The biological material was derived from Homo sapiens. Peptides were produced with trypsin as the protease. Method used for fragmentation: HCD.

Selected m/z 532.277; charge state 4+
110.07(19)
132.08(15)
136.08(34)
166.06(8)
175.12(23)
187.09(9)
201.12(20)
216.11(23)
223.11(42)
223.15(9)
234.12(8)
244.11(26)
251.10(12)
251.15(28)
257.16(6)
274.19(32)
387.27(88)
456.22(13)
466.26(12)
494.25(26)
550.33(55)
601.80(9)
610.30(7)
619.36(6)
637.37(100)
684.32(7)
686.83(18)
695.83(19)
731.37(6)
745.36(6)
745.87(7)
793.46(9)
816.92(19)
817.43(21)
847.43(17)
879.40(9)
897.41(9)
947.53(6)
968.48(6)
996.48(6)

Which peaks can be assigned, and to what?
110.07: immonium H, 136.08: immonium Y, 175.12: y(1), 216.11: a(2), 223.11: int. SY-CO, 223.15: int. LH-CO, 244.11: b(2), 251.10: int. SY, 251.15: int. LH, 257.16: y(2)-NH3, 274.19: y(2), 387.27: y(3), 466.26: a(4), 494.25: b(4), 550.33: y(4), 637.37: y(5), 686.83: b(13)-H2O 2+, 695.83: b(13) 2+, 745.36: b(14) 2+, 745.87: b(14) 2+ isotope, 793.46: y(7), 816.92: y(15) 2+, 817.43: y(15) 2+ isotope, 947.53: y(9)

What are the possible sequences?
1. GWLHPN[Deamidated]DKVMGPGVSYLVR 99%